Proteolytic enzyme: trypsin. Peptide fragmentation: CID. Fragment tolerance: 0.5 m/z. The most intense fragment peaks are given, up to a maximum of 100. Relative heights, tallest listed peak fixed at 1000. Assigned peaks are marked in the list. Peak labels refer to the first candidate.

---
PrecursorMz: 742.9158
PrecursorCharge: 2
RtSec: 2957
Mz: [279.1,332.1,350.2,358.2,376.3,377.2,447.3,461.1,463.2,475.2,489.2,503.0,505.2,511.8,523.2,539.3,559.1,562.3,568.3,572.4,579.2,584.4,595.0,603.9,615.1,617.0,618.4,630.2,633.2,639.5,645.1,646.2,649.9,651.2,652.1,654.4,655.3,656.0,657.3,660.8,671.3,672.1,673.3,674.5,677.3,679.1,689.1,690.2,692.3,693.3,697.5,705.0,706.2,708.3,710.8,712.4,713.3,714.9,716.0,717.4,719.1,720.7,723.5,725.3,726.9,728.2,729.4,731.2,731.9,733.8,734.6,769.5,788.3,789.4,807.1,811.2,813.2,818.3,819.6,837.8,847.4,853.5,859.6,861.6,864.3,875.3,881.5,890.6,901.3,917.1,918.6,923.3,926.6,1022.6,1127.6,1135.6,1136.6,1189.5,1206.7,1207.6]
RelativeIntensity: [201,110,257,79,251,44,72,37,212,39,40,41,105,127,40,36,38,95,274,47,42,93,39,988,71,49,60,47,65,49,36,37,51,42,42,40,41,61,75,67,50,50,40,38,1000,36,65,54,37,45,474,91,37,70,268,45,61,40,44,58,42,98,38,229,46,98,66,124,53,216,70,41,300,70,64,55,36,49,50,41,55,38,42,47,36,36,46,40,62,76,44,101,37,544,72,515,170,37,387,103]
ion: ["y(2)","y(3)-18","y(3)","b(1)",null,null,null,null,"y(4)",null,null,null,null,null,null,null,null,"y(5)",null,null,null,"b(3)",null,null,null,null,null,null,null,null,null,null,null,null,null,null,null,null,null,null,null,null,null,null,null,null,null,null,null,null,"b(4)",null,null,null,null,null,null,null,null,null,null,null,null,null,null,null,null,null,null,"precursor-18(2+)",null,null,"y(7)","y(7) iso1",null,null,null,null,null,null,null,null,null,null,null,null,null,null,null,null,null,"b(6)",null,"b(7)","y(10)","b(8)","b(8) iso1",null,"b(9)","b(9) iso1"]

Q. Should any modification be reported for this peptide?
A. Yes, the peptide is modified: a TMT 6/10/11-plex tag on the N-terminus and oxidation on M10.

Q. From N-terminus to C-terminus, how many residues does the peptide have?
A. 11 residues long.

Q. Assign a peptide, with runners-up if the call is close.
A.
* (+229.16)-QPELPEVIAM(+15.99)L, almost certain, 99%

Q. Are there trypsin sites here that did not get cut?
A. Missed sites: 0.